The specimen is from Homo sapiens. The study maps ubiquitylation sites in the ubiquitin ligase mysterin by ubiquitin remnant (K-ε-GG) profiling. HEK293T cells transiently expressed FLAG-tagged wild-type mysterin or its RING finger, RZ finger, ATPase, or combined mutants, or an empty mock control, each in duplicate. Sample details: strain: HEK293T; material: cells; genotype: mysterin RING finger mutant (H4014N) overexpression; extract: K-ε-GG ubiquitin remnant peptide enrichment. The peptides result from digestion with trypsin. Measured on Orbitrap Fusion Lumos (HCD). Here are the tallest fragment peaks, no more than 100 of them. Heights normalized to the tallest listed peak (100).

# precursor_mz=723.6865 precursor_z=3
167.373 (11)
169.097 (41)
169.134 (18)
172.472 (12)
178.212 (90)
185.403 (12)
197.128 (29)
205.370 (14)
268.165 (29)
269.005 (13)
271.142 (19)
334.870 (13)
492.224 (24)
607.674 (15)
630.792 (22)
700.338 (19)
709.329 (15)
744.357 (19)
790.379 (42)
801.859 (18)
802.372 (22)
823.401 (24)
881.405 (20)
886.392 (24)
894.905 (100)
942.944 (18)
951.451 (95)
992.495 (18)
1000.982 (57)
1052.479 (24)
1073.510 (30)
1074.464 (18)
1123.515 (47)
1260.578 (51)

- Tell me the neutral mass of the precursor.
  2168.038 Da, i.e. (m/z − 1.00728) × 3.

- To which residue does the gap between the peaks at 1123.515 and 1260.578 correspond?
  The difference is 137.063, which corresponds to histidine (H), residue mass 137.059.

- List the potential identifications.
  APVIWDNIHANDYDQK[GG]R
Probability: 0.99
Close rivals: none close

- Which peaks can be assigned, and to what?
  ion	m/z
b(2)	169.097
int. PV-CO	169.134
int. PV	197.128
b(3)	268.165
y(9)++	630.792
y(11)++	744.357
y(12)++	801.859
y(5)	823.401
y(13)-NH3++	886.392
y(13)++	894.905
y(14)-NH3++	942.944
y(14)++	951.451
y(15)++	1000.982
y(7)	1052.479
y(8)	1123.515
y(9)	1260.578

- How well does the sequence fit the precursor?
  The error is -1.0 ppm, given a calculated m/z of 723.6872.

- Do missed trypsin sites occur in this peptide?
  The peptide contains none.

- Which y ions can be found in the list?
  y5, y7, y8, y9, y11, y12, y13, y14 and y15.

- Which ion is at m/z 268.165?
  m/z 268.165 represents b(3), namely the first 3 residues (APV), charge 1+.